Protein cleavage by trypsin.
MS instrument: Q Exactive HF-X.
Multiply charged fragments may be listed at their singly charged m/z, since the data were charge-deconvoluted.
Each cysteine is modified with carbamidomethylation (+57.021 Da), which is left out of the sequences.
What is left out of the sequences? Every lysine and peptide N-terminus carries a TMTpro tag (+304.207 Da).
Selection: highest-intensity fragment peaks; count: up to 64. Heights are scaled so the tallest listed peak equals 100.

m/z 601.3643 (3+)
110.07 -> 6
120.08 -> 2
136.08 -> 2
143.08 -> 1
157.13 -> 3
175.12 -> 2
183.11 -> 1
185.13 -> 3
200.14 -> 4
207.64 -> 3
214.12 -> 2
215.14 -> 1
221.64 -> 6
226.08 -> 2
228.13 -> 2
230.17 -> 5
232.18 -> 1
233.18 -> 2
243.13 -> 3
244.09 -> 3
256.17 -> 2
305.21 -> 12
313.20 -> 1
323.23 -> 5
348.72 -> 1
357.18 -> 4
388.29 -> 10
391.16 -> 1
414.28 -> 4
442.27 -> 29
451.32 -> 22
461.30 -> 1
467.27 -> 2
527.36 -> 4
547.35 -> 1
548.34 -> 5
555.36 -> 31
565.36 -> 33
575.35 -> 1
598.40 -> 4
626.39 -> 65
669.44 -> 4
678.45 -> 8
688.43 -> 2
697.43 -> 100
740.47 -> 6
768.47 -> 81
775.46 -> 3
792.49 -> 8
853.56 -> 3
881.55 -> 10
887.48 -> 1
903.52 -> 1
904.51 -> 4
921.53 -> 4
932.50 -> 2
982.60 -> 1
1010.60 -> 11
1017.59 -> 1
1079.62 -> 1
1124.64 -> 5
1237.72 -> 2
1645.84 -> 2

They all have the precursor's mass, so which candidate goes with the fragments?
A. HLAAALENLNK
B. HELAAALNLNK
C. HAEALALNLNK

Answer A: HLAAALENLNK. Matched b and y ions stand at 15 for A, 9 for B and 9 for C.

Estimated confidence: 99%
Ions assigned: 451.32 -> y1, 565.36 -> y2, 678.45 -> y3, 792.49 -> y4, 921.53 -> y5, 442.27 -> b1, 221.64 -> b1++, 555.36 -> b2, 626.39 -> b3, 697.43 -> b4, 768.47 -> b5, 881.55 -> b6, 1010.60 -> b7, 1124.64 -> b8, 1237.72 -> b9, 547.35 -> y2-H2O, 548.34 -> y2-NH3, 775.46 -> y4-NH3, 903.52 -> y5-H2O, 904.51 -> y5-NH3, 1017.59 -> y6-NH3, 414.28 -> a1, 527.36 -> a2, 598.40 -> a3, 669.44 -> a4, 740.47 -> a5, 853.56 -> a6, 982.60 -> a7, 143.08 -> AA internal, 157.13 -> LA-CO internal, 185.13 -> LA internal, 200.14 -> NL-CO internal, 214.12 -> AAA internal, 215.14 -> LE-CO internal, 226.08 -> EN-H2O internal, 228.13 -> NL internal, 243.13 -> LE internal, 244.09 -> EN internal, 256.17 -> LAA internal, 357.18 -> LEN internal, 110.07 -> immonium H, 305.21 -> cleaved tag